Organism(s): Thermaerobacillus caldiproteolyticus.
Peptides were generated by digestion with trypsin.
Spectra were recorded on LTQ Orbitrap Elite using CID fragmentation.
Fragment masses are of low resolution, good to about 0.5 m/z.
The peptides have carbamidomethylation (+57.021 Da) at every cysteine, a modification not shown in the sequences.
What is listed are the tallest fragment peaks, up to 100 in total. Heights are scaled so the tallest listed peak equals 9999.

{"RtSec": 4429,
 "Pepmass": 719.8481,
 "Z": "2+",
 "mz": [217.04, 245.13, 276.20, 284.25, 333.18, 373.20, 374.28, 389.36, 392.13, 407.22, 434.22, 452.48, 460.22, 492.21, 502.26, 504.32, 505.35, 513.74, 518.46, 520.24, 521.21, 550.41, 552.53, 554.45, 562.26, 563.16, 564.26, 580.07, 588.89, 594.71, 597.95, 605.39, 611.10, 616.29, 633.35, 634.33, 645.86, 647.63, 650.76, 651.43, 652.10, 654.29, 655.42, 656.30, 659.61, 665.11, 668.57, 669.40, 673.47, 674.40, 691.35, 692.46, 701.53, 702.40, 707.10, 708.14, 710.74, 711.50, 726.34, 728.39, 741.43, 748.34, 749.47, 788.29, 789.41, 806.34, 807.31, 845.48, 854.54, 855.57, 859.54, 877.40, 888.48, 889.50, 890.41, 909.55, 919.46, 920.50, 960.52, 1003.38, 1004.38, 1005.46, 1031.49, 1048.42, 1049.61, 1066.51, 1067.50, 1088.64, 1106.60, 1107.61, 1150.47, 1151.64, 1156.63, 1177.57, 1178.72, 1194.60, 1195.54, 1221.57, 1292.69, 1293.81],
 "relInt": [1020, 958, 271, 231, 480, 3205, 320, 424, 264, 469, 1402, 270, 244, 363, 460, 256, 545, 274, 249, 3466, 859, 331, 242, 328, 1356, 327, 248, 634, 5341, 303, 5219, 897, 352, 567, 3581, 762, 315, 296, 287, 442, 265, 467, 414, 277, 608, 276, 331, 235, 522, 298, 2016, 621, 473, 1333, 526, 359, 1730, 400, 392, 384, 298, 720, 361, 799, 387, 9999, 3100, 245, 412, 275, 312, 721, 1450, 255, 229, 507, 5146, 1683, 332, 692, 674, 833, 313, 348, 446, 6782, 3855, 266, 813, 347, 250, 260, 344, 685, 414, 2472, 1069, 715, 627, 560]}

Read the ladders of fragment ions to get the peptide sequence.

The precursor has m/z 719.8481 and charge 2+, which gives a neutral mass of 1437.682 Da.

y ladder (C-terminus first), start = water + proton (19.018):
y? 333.18: +314.16 = a gap that could be K/Q + W
y? 434.22: +101.04 = T
y? 562.26: +128.04 = K/Q
y? 691.35: +129.09 = E
y? 806.34: +114.99 = D
y? 919.46: +113.12 = L/I
y? 1066.51: +147.05 = F
y? 1194.60: +128.09 = K/Q
Step from the last y ion to MH+: 244.09 = a gap that could be D + E, or F + P, or L/I + M, or M(+15.99) + P

b-ion ladder, read starting at the N-terminus, from a single proton (1.007):
b2 245.13: +244.12 = a gap that could be D + E, or F + P, or L/I + M, or M(+15.99) + P
b3 373.20: +128.07 = K/Q
b4 520.24: +147.04 = F
b5 633.35: +113.11 = L/I
b6 748.34: +114.99 = D
b7 877.40: +129.06 = E
b8 1005.46: +128.06 = K/Q
b9 1106.60: +101.14 = T
b10 1221.57: +114.97 = D
b11 1292.69: +71.12 = A
The last b ion falls 127.99 short of MH+ minus water, which corresponds to K/Q

Putting the steps together: [244.12](K/Q)FLDE(K/Q)TDA(K/Q). This is not a full sequence. I and L are not distinguished.

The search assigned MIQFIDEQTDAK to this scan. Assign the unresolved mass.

The gap of 244.12 is MI, calculated 244.125.
The peptide's calculated mass is 1437.681 Da.

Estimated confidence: 0.99
Fragment annotation: y3 (333.18), y4 (434.22), y5 (562.26), y6 (691.35), y7 (806.34), y8 (919.46), y9 (1066.51), y10 (1194.60), y10++ (597.95), b2 (245.13), b3 (373.20), b4 (520.24), b5 (633.35), b6 (748.34), b7 (877.40), b8 (1005.46), b9 (1106.60), b10 (1221.57), b11 (1292.69), y7-H2O (788.29), y9-H2O (1048.42), y10-NH3 (1177.57), y10-H2O++ (588.89), b4-H2O (502.26), b5-NH3 (616.29), a2 (217.04), a4 (492.21), a5 (605.39), precursor-H2O++ (710.74), b3 iso1 (374.28), b4 iso1 (521.21), y5 iso1 (563.16), b5 iso1 (634.33), y6 iso1 (692.46), b6 iso1 (749.47), y7 iso1 (807.31), y8 iso1 (920.50), y9 iso1 (1067.50), b9 iso1 (1107.61), y10-NH3 iso1 (1178.72), y10 iso1 (1195.54), b11 iso1 (1293.81)